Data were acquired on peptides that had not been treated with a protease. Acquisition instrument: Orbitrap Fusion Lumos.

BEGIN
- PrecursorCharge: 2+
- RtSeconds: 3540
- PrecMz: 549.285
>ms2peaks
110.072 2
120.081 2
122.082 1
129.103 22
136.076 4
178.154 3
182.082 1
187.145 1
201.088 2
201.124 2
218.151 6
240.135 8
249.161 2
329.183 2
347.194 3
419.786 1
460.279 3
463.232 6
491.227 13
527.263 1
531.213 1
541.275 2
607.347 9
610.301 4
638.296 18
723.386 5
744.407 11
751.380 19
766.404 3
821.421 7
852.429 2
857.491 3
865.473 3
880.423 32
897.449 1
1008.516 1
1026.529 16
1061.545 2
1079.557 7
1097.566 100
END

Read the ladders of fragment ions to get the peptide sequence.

The neutral mass is 1096.555 Da for the 2+ precursor at m/z 549.285.

y ions, from the C-terminus, starting at water plus a proton (19.018):
y2 218.151: +199.133 = perhaps A + K (order unknown)
y3 347.194: +129.043 = E
y4 460.279: +113.085 = L/I
y5 607.347: +147.068 = F
y6 744.407: +137.060 = H
y7 857.491: +113.084 = L/I
Last y ion to whole peptide (MH+): 240.07 = perhaps C + H (order unknown)

We read the b series from the N-terminus, starting from a proton (1.007):
b(n) 491.227: +490.220 = an open gap
b(n) 638.296: +147.069 = F
b(n) 751.380: +113.084 = L/I
b(n) 880.423: +129.043 = E
b(n) 1008.516: +128.093 = K
Difference between MH+ less water and the last b ion: 71.04 = A

That gives [240.07 Da]LHFLEKA; these steps do not settle the rest. L is written for L/I.

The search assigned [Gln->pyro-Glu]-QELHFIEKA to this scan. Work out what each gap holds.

240.07 Da is [Gln->pyro-Glu]-QE, whose residues add up to 240.075.
Calculated mass 1096.555 Da; observed 1096.555 Da.

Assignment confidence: 99%
Ions assigned: 1097.566: prec | 880.423: b7 | 751.380: b6 | 638.296: b5 | 491.227: b4 | 744.407: y6 | 607.347: y5 | 463.232: a4 | 218.151: y2 | 723.386: a6 | 610.301: a5 | 857.491: y7 | 347.194: y3 | 460.279: y4 | 110.072: immonium H | 852.429: a7 | 120.081: immonium F | 201.124: y2-NH3 | 329.183: y3-H2O | 1008.516: b8 | 527.263: internal ELHF